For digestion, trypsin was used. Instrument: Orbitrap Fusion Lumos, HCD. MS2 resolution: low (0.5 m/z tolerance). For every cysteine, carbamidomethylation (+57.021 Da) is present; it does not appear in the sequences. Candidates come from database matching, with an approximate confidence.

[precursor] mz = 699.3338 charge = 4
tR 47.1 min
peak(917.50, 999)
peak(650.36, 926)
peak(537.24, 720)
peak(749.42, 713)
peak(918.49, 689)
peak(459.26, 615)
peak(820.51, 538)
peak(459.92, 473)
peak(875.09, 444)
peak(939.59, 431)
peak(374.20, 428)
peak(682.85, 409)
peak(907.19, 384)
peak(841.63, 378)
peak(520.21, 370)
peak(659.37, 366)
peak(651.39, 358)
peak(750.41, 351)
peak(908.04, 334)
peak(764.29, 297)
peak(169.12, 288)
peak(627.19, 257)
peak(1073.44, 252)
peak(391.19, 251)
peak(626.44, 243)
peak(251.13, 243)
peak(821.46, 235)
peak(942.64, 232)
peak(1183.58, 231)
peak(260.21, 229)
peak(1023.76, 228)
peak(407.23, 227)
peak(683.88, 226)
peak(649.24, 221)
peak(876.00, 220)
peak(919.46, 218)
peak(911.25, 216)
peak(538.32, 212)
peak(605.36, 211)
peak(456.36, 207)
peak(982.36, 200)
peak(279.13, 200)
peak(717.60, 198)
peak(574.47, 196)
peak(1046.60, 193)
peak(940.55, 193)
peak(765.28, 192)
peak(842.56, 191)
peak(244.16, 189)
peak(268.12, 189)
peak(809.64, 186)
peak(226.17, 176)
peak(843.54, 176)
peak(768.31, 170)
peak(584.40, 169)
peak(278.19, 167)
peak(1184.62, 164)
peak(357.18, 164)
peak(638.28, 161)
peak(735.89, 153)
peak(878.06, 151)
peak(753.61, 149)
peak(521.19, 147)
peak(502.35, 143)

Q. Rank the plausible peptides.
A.
#1 YDKIEDM(+15.99)AMM(+15.99)THLHEPAVLYNLK | 85%
#2 YDKIEDM(+15.99)AM(+15.99)MTHLHEPAVLYNLK | 10%
The doubt is over which residue is modified.

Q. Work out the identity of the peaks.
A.
251.13  a2+
260.21  y2+
279.13  b2+
357.18  y3-NH3+
374.20  y3+
407.23  b3+
456.36  b7++
459.26  y8++
520.21  b4+
521.19  b4+ isotope
537.24  y4+
538.32  y4+ isotope
649.24  b5+
650.36  y5+
651.39  y5+ isotope
682.85  b17+++
717.60  y12++
749.42  y6+
750.41  y6+ isotope
764.29  b6+
765.28  b6+ isotope
820.51  y7+
821.46  y7+ isotope
841.63  y14++
875.09  b14++
907.19  y15++
911.25  b7+
917.50  y8+
918.49  y8+ isotope
939.59  b15++
942.64  y16++
982.36  b8+
1046.60  y9+
1073.44  y18++ or b18++
1183.58  y10+
1184.62  y10+ isotope

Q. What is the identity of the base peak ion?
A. The peak at m/z 917.50 comes from y8+, that is, the last 8 residues (PAVLYNLK), charge 1+.

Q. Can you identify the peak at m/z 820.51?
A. Identity of m/z 820.51: y7+ - the last 7 residues (AVLYNLK), charge 1+.

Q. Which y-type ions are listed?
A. y2, y3, y4, y5, y6, y7, y8, y9, y10, y12, y14, y15 and y16.